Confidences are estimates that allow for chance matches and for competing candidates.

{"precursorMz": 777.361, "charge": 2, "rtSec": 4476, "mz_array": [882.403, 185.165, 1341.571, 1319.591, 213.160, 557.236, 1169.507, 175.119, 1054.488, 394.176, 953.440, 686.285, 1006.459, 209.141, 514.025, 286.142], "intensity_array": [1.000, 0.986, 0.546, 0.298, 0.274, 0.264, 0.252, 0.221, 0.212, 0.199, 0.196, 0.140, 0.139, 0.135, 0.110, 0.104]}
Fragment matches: 394.18 y3 +C(+57.02)SK, 557.24 y4 +Y, 686.29 y5 +E, 882.40 y7 +PV, 953.44 y8 +A, 1054.49 y9 +T, 1169.51 y10 +D, 1341.57 y12 +GD, 213.16 b2 +VI, 185.17 a2, 286.14 int(IGD)
Candidate: VIGDDTAPVEYC(+57.02)SK - 0.99
Mods: carbamidomethylation on C12; Elemental formula: C66H104N16O25S; Calculated mass: 1552.7079 Da; Share of listed intensity explained: 82%; Backbone bonds with an ion: 8 of 13; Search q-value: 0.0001; Source protein: Thiamine-monophosphate kinase (thiL, O67883); Organism: Aquifex aeolicus; Observed mass: 1552.707 Da

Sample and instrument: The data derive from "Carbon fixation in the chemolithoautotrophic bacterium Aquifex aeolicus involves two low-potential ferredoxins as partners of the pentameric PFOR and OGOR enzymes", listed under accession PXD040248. Organism of origin: Aquifex aeolicus. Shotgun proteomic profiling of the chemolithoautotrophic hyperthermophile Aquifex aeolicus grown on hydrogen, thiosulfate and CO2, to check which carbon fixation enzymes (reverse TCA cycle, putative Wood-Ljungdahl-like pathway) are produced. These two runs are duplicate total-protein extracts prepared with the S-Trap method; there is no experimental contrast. Conditions of this sample: strain: VF5; material: cells; medium: SME mineral medium with thiosulfate under H2/CO2; time: late exponential phase; extract: total protein extract (5% SDS), S-Trap digestion. The peptides come from proteins digested with trypsin. Setup: Q Exactive, HCD.